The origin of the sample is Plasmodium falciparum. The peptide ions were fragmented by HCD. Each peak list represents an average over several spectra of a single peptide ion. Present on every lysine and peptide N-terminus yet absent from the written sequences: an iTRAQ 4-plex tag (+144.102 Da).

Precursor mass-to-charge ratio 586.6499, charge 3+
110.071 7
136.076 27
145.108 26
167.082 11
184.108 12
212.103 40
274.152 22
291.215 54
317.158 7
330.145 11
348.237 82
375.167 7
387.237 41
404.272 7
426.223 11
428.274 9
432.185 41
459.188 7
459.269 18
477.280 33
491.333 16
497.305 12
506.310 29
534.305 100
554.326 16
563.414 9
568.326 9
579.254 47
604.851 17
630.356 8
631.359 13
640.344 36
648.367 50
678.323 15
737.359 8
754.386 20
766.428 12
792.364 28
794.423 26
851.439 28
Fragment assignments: [(136.076, "imm. Y"), (145.108, "intact tag"), (184.108, "PN-28 internal"), (212.103, "PN internal"), (274.152, "b(1)"), (291.215, "y(1)"), (348.237, "y(2)"), (375.167, "PNY internal"), (387.237, "b(2)"), (426.223, "y(6)^2"), (459.269, "y(3)-18"), (477.280, "y(3)"), (506.310, "a(3)"), (534.305, "b(3)"), (631.359, "b(4)"), (640.344, "y(4)"), (737.359, "y(5)-17"), (754.386, "y(5)"), (766.428, "a(5)"), (794.423, "b(5)"), (851.439, "y(6)")]
Likeliest peptide: ELFPYLPNYEGK
Confidence in the match: 0.99
Other contenders: none found
PTMs: only the fixed ones; Formula: C79[13C]6H124N16[15N]2O22; Explained intensity: 66%; Order taken from the database: none